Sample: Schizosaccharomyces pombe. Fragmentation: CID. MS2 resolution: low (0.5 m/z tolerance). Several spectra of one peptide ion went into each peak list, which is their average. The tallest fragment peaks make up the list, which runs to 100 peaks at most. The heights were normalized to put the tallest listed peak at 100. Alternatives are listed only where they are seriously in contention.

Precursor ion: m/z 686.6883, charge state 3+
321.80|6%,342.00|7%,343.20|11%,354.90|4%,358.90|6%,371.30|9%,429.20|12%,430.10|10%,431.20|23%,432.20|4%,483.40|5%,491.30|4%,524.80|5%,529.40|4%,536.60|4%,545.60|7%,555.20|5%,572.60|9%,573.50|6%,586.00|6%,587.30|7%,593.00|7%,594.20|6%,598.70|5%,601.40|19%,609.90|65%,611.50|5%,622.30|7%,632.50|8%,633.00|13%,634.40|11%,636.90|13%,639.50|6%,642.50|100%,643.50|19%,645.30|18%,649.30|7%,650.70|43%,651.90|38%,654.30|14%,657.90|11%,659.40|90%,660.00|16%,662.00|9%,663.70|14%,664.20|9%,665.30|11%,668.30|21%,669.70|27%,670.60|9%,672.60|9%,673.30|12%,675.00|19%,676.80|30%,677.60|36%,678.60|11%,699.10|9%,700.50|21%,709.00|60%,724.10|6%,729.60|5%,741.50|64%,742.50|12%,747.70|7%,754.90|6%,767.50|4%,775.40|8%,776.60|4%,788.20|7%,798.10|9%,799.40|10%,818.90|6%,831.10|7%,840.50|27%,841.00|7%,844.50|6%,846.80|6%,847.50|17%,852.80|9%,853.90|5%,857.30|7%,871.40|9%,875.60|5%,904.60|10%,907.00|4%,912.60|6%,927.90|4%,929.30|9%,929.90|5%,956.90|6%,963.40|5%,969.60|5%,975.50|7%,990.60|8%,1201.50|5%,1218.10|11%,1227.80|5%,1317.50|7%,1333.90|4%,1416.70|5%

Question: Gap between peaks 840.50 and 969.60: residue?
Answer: The interval measures 129.10 and matches glutamate (E), residue mass 129.04.

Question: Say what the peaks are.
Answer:
741.50 → y7
371.30 → y7²⁺
840.50 → y8 +V
969.60 → y9 +E
699.10 → y13²⁺
775.40 → b7
904.60 → b8 +E
975.50 → b9 +A
609.90 → b11²⁺ +NE
1317.50 → b12 +V
659.40 → b12²⁺
1416.70 → b13 +V
709.00 → b13²⁺
645.30 → b6-NH3
642.50 → y6 or y12²⁺
650.70 → b12-H2O²⁺ or b12-NH3²⁺
742.50 → y7+i
776.60 → b7+i

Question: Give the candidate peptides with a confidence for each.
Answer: E(pyro)GQVHELEANEVVPGDILK
Estimated probability: 0.99

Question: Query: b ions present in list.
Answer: b7, b8, b9, b11, b12 and b13.

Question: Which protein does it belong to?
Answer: Plasma membrane ATPase 1 (pma1, P09627), residues 183 to 201.

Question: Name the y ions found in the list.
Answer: y7, y8, y9 and y13.

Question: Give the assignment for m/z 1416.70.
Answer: The ion b13 gives the peak at m/z 1416.70; it corresponds to the first 13 residues (EGQVHELEANEVV), charge 1+.